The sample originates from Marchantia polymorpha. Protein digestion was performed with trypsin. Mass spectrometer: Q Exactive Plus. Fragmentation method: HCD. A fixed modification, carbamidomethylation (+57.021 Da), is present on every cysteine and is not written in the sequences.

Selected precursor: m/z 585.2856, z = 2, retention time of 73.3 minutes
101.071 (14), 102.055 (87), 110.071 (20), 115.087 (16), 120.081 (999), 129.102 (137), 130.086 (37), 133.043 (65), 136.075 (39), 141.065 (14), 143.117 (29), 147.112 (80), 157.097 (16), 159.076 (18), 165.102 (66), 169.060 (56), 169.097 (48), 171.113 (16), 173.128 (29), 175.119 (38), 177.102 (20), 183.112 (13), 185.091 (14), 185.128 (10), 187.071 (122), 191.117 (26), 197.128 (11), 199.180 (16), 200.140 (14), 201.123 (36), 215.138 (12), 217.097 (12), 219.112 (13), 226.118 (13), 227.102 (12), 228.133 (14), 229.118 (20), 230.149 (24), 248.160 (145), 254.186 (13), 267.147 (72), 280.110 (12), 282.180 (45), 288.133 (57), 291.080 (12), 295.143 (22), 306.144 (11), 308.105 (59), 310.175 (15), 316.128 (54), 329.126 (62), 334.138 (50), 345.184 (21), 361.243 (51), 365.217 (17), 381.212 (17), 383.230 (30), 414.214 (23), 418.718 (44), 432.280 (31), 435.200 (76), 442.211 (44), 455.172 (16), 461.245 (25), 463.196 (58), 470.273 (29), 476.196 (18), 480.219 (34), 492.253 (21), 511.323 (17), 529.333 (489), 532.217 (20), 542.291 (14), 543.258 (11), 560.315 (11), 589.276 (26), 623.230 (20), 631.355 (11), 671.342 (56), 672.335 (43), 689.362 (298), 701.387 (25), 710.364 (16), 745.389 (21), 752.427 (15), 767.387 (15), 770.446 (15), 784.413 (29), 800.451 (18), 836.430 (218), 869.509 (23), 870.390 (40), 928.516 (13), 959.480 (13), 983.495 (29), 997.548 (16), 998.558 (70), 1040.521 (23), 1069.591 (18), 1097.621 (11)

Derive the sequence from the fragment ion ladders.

Precursor m/z = 585.2856, charge = 2+, neutral mass = 1168.557 Da.

y ladder, read from the C-terminal end, beginning with water plus a proton (19.018):
y1 147.112: +128.094 = K
y2 248.160: +101.048 = T
y3 361.243: +113.083 = L/I
y4 432.280: +71.037 = A
y5 529.333: +97.053 = P
y6 689.362: +160.029 = C(+57.02)
y7 836.430: +147.068 = F
y8 983.495: +147.065 = F
y9 1040.521: +57.026 = G
Step from the last y ion to MH+: 129.04 = E

b-ion series, N-terminus onward, starting at 1.007 (a proton):
b ion 187.071: +186.064 = a mass that would fit W, or A + D, or E + G
b ion 334.138: +147.067 = F

Matched peptide: EGFFCPAITK. Calculated mass: 1168.559 Da. Caveat: nothing in these steps tells L from I.

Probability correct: 99%
Peak labels:
mz,ion
102.055,a1
120.081,Imm-F
129.102,y1-H2O
130.086,y1-NH3
133.043,Imm-C(cam)
147.112,y1
159.076,a2
169.060,b2-H2O
169.097,internal PA
185.128,internal AI
187.071,b2
197.128,internal IT-H2O
215.138,internal IT
230.149,y2-H2O
248.160,y2
267.147,internal FF-CO
280.110,internal FC-CO
282.180,internal PAI
295.143,internal FF
306.144,a3
308.105,internal FC
316.128,b3-H2O
329.126,internal CPA
334.138,b3
345.184,y6 2+
361.243,y3
383.230,internal PAIT
418.718,y7 2+
432.280,y4
442.211,internal CPAI
455.172,internal FFC
463.196,b4-H2O
476.196,internal FCPA
492.253,y8 2+
511.323,y5-H2O
529.333,y5
623.230,b5-H2O
672.335,y6-NH3
689.362,y6
836.430,y7
983.495,y8
1040.521,y9